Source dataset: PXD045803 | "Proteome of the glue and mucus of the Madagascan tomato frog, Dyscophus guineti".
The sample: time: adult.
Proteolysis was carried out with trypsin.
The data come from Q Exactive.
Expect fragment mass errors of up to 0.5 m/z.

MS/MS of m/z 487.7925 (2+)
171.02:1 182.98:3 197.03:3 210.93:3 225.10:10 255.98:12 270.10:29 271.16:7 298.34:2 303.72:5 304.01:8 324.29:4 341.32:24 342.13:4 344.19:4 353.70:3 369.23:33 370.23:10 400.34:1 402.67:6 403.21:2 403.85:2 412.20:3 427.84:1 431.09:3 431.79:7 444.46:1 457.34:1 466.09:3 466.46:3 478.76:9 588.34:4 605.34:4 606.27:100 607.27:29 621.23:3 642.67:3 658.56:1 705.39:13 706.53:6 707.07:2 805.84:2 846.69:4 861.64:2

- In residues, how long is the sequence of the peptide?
  Length: 10 residues.

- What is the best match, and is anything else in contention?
  LGVVPPGHAK (prob. 99%)

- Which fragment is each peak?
  412.20 [y4]; 606.27 [y6 +PP]; 304.01 [y6 2+]; 705.39 [y7 +V]; 402.67 [y8 2+ +V]; 171.02 [b2 +LG]; 270.10 [b3 +V]; 369.23 [b4 +V]; 588.34 [y6-H2O]; 341.32 [a4]; 478.76 [precursor-H2O 2+]; 370.23 [b4 isotope]; 607.27 [y6 isotope]; 706.53 [y7 isotope]

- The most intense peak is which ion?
  The m/z 606.27 peak is y6, meaning the last 6 residues (PPGHAK), charge 1+.

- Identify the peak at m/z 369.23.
  mz=369.23; ion=b4; description=the first 4 residues (LGVV), charge 1+

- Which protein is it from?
  PRIT domain-containing protein (A0AAU7BBB6), residues 3163 to 3172.

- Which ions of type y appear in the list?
  y4, y6, y7 and y8.